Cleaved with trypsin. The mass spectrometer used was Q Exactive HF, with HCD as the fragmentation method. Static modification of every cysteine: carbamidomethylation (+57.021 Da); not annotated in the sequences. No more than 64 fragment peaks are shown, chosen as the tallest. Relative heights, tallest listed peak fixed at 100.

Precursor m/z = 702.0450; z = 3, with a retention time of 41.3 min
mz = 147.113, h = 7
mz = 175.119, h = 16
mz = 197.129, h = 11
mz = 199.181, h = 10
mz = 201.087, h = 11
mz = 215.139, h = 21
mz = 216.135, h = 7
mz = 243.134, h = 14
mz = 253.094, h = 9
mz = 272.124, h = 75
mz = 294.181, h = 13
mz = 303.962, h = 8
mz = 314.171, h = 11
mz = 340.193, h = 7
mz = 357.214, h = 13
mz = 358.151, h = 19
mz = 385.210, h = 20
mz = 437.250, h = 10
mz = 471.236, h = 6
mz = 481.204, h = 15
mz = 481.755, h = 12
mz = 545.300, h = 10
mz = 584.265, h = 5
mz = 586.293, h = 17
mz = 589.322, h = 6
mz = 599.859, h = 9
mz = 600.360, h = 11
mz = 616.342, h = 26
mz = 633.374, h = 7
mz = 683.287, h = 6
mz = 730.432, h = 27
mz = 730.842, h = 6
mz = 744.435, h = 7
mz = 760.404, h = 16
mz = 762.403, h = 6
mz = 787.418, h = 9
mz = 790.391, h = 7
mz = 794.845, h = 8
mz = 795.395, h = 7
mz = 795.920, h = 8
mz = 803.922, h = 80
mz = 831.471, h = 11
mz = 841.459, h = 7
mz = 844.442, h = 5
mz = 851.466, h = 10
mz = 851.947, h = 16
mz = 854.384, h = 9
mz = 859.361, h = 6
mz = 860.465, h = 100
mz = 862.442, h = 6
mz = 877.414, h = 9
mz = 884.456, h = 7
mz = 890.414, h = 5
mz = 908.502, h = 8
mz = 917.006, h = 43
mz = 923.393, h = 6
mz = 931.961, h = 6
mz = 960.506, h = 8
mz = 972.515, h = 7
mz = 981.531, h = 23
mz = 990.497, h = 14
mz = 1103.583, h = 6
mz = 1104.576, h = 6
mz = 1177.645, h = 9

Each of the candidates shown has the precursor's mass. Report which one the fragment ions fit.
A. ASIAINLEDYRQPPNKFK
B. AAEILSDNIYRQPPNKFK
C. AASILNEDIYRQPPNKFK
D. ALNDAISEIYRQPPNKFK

B: AAEILSDNIYRQPPNKFK.

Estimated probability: 0.99
Peak assignments:
y1: 147.113
AE internal: 201.087
EI-CO internal: 215.139
EI internal: 243.134
b3: 272.124
y2: 294.181
AEI internal: 314.171
a4: 357.214
b4: 385.210
PPNK internal: 437.250
y9^2: 589.322
y5-NH3: 616.342
y5: 633.374
y6: 730.432
y12^2: 760.404
y13^2: 803.922
y7-NH3: 841.459
y14-H2O^2: 851.466
y14-NH3^2: 851.947
y14^2: 860.465
y15-NH3^2: 908.502
y15^2: 917.006
y16-H2O^2: 972.515
y16^2: 981.531
y9: 1177.645